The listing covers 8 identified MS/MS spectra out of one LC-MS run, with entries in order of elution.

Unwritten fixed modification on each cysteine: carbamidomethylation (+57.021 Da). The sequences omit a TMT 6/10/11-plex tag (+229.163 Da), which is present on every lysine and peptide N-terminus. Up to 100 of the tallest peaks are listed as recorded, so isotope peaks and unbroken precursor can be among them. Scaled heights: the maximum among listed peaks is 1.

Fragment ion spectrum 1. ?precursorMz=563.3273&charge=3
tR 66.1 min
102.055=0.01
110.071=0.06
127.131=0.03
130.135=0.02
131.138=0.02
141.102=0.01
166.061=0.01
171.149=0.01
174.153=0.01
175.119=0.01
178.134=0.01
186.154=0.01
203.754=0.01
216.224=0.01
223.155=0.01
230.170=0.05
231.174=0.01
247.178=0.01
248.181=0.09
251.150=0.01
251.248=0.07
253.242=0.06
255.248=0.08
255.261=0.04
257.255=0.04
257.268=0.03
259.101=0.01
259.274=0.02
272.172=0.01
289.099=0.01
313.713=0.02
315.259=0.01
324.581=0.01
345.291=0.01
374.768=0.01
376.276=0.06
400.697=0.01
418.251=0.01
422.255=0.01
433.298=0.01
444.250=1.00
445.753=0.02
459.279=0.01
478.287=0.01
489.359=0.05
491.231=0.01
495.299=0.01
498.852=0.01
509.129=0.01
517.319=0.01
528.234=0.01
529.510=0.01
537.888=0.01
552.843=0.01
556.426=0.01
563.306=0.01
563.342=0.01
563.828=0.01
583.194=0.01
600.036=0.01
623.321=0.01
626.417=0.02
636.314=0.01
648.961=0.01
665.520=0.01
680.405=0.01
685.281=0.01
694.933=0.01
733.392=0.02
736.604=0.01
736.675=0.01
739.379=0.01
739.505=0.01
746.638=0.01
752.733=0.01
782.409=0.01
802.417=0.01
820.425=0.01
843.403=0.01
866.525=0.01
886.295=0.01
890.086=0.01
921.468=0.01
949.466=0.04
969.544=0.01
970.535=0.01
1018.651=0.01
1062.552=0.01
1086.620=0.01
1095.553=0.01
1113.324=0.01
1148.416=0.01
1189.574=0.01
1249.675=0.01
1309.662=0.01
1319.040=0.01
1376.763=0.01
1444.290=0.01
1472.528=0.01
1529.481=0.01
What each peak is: y1 +K (376.276); y2 +I (489.359); y3 +H (626.417); y3(2+) (313.713); y4 +I (739.505); y6(2+) +SE (478.287); b2 +TS (418.251); b3 +V (517.319); b5 +TD (733.392); b6 +S (820.425); b7 +E (949.466); b8 +I (1062.552); b6-H2O (802.417); a7 (921.468); imm. E (102.055); imm. H (110.071); tag ion (230.170); reporter (127.131); reporter (130.135); reporter (131.138); tag ion isotope (231.174)
Interpretation: TSVTDSEIHIK
Probability correct: 99%

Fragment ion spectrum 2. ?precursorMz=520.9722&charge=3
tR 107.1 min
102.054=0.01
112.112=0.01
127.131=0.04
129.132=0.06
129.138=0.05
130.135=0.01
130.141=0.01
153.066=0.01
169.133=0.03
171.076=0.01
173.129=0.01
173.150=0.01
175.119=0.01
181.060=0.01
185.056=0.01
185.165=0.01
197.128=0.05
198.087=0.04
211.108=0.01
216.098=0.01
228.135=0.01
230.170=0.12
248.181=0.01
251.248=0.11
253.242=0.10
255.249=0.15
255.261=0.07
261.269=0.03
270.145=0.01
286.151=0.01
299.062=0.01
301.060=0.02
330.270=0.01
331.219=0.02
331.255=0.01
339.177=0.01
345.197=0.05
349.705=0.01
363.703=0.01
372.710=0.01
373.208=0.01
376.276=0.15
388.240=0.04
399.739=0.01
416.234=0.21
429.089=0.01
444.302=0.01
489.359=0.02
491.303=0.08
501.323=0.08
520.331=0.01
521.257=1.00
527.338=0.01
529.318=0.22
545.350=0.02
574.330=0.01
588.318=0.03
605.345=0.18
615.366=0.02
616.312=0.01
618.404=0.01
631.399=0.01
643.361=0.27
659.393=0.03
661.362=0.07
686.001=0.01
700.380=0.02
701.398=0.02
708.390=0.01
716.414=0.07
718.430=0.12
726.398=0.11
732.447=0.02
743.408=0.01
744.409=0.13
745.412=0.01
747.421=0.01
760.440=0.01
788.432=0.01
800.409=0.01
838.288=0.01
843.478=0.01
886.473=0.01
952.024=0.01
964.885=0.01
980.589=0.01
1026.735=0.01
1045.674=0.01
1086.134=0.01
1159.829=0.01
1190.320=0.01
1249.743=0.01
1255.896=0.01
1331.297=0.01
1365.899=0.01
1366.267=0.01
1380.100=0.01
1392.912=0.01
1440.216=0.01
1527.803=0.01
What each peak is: y1 +K (376.276); y2 +D (491.303); y3 +N (605.345); y4 +I (718.430); b1 +D (345.197); b2 +A (416.234); b3 +I (529.318); b4 +N (643.361); b5 +T (744.409); b6 +V (843.478); y3-NH3 (588.318); y4-NH3 (701.398); b5-H2O (726.398); a2 (388.240); a3 (501.323); a4 (615.366); a5 (716.414); internal NT-H2O (198.087); internal NT (216.098); internal IN (228.135); tag ion (230.170); reporter (127.131); reporter (129.132); reporter (129.138); reporter (130.135); reporter (130.141); b5 isotope (745.412)
Interpretation: DAINTVINDK
Probability correct: 99%
Probable co-eluting peptide: TLTNEISSLQAR (3+), giving y1 (175.119); b2 (444.302); b3 (545.350); y5 (574.330); b4 (659.393); y6 (661.362); b5 (788.432)

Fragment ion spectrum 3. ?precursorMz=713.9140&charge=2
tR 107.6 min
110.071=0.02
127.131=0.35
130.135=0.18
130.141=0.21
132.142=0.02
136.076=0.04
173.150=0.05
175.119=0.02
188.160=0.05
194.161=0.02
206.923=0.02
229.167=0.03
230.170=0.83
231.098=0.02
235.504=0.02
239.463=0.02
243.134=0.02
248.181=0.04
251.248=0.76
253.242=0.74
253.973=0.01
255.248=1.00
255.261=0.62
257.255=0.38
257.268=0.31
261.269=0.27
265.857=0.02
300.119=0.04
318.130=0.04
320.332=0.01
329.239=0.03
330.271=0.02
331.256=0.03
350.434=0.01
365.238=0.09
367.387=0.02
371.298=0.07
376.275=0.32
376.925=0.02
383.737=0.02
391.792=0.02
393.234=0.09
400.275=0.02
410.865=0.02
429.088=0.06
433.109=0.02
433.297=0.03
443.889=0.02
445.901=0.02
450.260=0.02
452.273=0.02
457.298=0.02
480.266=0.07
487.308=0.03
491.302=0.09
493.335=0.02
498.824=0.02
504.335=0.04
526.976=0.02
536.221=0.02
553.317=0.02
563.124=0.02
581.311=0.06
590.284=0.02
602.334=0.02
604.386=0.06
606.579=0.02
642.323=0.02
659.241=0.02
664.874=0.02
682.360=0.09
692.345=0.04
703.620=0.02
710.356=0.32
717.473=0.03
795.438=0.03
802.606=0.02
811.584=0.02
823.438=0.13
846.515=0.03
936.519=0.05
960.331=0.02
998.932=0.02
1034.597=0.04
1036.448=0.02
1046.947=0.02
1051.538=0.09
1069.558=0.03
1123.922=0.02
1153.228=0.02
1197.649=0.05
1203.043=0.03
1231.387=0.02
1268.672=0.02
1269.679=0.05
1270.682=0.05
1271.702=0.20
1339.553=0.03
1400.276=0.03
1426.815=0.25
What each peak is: y1 +K (376.275); y2 +D (491.302); y3 +L (604.386); y4 +L (717.473); y5 +E (846.515); y7 +ST (1034.597); b1 +Y (393.234); b2 +S (480.266); b3 +T (581.311); b4 +E (710.356); b5 +L (823.438); b6 +L (936.519); b7 +D (1051.538); b4-H2O (692.345); a1 (365.238); a2 (452.273); a3 (553.317); a4 (682.360); precursor (1426.815); imm. Y (136.076); tag ion (230.170); reporter (127.131); reporter (130.135); reporter (130.141)
Interpretation: YSTELLDK
Probability correct: 99%

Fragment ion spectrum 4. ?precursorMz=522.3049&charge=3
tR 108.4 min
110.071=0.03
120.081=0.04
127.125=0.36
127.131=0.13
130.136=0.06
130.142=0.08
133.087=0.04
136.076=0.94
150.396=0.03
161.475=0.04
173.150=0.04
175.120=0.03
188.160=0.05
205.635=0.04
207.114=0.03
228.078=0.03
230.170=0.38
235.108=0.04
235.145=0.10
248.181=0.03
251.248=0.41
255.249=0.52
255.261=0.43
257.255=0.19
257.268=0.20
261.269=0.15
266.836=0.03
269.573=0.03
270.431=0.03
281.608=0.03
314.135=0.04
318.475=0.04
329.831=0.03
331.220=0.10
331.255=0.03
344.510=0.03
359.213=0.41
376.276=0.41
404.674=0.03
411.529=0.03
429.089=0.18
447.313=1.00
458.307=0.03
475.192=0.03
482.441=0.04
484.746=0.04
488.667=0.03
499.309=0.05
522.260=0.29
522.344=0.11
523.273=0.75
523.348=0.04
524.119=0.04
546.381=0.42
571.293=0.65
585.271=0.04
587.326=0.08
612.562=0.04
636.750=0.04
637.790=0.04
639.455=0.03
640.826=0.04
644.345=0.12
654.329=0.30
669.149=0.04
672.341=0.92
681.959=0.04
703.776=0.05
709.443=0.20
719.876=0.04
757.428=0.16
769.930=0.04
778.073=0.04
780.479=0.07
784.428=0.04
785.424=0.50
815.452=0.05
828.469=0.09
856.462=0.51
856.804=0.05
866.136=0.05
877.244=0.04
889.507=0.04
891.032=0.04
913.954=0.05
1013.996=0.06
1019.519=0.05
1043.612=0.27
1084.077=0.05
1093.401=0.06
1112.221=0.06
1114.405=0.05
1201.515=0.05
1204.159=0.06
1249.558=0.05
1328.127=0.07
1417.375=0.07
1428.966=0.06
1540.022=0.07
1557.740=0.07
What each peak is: y1 +K (376.276); y2 +A (447.313); y3 +V (546.381); y4 +Y (709.443); y5 +A (780.479); b1 +E (359.213); b3 +PD (571.293); b4 +T (672.341); b5 +L (785.424); b6 +A (856.462); b7 +Y (1019.519); b4-H2O (654.329); a1 (331.220); a4 (644.345); a5 (757.428); a6 (828.469); internal AY-CO (207.114); internal AY (235.108); internal PDT (314.135); imm. Y (136.076); tag ion (230.170); reporter (127.125); reporter (127.131); reporter (130.136); reporter (130.142)
Interpretation: EPDTLAYVAK
Probability correct: 99%

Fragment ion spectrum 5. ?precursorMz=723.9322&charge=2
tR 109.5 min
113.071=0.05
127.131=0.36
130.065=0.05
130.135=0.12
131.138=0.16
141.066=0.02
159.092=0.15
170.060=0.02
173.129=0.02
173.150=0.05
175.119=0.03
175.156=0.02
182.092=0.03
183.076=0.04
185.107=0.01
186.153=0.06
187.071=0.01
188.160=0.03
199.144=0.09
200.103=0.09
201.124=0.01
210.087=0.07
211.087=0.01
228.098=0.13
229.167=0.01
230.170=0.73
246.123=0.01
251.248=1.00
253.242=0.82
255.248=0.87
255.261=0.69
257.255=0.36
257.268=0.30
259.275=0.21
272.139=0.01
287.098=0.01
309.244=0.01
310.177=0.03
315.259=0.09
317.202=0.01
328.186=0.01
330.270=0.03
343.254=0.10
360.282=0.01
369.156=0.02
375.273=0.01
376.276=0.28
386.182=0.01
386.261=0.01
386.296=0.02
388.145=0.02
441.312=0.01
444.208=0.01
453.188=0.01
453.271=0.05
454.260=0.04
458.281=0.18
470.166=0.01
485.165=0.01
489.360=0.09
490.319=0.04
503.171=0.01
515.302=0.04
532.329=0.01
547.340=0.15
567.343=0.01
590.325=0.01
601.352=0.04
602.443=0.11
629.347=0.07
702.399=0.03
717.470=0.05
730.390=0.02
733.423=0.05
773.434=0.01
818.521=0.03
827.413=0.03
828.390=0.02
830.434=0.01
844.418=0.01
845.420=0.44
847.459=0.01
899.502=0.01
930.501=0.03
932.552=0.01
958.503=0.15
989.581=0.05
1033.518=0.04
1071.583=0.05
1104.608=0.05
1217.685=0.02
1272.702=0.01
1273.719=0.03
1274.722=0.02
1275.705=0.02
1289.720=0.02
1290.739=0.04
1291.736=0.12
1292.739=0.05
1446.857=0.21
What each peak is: y1 +K (376.276); y2 +I (489.360); y3 +L (602.443); y4 +D (717.470); y5 +T (818.521); y6 +N (932.552); y7 +G (989.581); y8 +D (1104.608); b1 +L (343.254); b2 +D (458.281); b3 +G (515.302); b4 +N (629.347); b5 +T (730.390); b6 +D (845.420); b7 +L (958.503); b8 +I (1071.583); b6-H2O (827.413); b6-NH3 (828.390); a1 (315.259); a4 (601.352); a5 (702.399); precursor (1446.857); internal DGN (287.098); internal DGNT (388.145); internal NTDL (444.208); tag ion (230.170); reporter (127.131); reporter (130.135); reporter (131.138)
Interpretation: LDGNTDLIK
Probability correct: 99%

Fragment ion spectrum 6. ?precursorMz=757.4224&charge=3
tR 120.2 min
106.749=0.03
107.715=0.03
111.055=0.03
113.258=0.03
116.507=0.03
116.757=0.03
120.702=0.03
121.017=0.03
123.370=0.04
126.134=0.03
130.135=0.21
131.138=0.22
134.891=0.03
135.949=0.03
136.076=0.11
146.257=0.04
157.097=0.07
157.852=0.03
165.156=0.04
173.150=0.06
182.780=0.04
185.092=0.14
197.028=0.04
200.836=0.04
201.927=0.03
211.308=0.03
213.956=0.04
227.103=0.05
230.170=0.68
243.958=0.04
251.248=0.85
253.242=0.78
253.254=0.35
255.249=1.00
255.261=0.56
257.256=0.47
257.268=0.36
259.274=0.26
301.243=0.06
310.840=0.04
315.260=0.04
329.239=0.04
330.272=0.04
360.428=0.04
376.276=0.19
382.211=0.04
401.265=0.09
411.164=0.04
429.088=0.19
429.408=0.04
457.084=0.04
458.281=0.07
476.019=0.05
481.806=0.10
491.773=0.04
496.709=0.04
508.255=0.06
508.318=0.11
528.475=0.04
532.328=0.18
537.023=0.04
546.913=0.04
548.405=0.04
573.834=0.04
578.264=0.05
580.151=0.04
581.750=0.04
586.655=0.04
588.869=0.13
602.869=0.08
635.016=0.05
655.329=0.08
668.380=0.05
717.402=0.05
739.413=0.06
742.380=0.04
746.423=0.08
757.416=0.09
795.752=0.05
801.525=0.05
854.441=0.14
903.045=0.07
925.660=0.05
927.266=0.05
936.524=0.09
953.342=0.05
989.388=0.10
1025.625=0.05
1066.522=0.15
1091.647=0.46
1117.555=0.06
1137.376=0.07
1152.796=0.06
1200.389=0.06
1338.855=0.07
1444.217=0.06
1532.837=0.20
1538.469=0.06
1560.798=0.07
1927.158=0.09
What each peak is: y1 +K (376.276); y3 +YE (668.380); y4 +A (739.413); y5 +D (854.441); y7 +PD (1066.522); b1 +V (329.239); b2 +E (458.281); b4(2+) +KF (481.806); b5 +E (1091.647); b6(2+) +L (602.869); a1 (301.243); precursor(3+) (757.416); imm. Y (136.076); tag ion (230.170); reporter (126.134); reporter (130.135); reporter (131.138)
Interpretation: VEKFELPDDAYEK
Probability correct: 90%

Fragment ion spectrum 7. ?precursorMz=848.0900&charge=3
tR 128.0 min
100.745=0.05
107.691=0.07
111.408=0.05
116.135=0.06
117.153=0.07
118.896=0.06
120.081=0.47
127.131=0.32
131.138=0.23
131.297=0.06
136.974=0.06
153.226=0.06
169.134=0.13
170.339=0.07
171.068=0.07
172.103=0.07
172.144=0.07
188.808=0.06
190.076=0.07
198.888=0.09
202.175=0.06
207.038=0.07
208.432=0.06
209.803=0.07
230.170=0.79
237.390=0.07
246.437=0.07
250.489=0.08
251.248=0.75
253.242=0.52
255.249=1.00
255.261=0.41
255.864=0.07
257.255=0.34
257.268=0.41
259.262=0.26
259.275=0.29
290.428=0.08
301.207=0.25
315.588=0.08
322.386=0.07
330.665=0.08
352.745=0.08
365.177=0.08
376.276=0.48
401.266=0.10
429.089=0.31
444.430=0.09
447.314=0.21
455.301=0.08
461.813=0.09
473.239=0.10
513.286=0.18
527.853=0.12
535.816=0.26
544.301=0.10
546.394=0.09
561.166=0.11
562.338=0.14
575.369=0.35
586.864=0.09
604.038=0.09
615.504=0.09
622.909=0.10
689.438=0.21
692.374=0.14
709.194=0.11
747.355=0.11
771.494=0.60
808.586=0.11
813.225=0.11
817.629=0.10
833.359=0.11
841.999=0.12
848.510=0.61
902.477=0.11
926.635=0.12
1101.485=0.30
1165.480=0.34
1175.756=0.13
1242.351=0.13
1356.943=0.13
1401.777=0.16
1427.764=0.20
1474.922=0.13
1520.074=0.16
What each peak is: y1 +K (376.276); y2 +A (447.314); y3 +Q (575.369); y5 +PV (771.494); b1 +A (301.207); b3 +PD (513.286); b5 +M(ox)S (747.355); b9 (1165.480); b9-CH4SO (1101.485); imm. F (120.081); tag ion (230.170); reporter (127.131); reporter (131.138)
Interpretation: APDM(ox)SSSEDFPSFGAPVQAK
Probability correct: 90%

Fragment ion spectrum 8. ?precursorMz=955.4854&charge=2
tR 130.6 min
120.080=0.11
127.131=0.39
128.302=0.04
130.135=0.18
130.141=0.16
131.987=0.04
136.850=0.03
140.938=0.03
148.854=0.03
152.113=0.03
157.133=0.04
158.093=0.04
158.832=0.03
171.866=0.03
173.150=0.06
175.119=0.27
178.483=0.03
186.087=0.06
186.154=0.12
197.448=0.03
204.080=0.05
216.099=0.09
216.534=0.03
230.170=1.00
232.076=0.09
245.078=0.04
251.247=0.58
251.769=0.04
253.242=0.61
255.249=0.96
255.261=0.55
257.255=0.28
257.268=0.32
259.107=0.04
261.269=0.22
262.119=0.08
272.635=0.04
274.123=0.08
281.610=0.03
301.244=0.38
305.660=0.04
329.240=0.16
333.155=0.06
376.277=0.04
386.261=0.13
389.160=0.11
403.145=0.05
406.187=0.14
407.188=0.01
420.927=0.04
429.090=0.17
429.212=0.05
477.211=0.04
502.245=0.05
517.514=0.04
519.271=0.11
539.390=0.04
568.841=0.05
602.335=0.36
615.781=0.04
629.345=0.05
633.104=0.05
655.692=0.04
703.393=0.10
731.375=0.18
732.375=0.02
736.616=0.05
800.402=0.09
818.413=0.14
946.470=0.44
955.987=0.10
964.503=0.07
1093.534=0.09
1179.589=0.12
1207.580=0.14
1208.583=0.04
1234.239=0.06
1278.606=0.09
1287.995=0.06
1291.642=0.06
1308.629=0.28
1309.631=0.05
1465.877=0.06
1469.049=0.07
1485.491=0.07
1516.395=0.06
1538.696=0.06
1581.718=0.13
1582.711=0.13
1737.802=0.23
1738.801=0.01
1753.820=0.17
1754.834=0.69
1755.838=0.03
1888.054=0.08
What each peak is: y1 +R (175.119); y3 +CA (406.187); y4 +L (519.271); y6 +AI (703.393); y8 +FN (964.503); y10 +SQ (1179.589); y11 +E (1308.629); y14 +GTD (1581.718); b1 +V (329.240); b2 +G (386.261); b4 +TD (602.335); b5 +E (731.375); b6 +S (818.413); b7 +Q (946.470); b8 +F (1093.534); b9 +N (1207.580); b10 +A (1278.606); y1-NH3 (158.093); y3-NH3 (389.160); y4-NH3 (502.245); b6-H2O (800.402); a1 (301.244); internal FNA (333.155); internal GTDE (403.145); internal SQFN (477.211); imm. F (120.080); tag ion (230.170); reporter (127.131); reporter (130.135); reporter (130.141); y3 isotope (407.188); b5 isotope (732.375); b9 isotope (1208.583); y11 isotope (1309.631); y14 isotope (1582.711)
Interpretation: VGTDESQFNAILCAR
Probability correct: 99%

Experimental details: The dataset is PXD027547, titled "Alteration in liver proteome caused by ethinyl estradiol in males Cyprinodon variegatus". Taxonomy: Cyprinodon variegatus. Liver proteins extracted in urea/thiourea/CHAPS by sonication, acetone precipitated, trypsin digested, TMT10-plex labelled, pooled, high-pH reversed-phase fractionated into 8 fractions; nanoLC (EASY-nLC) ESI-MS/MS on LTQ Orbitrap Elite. Recorded for this sample: run type: fraction series; material: liver; sex: male; TMT mix: 5 ethinyl estradiol 100 ng/L pools and 5 solvent control (DMSO) pools; time: 7 days exposure. Enzymatic digestion was performed using trypsin. Data were collected on LTQ Orbitrap Elite.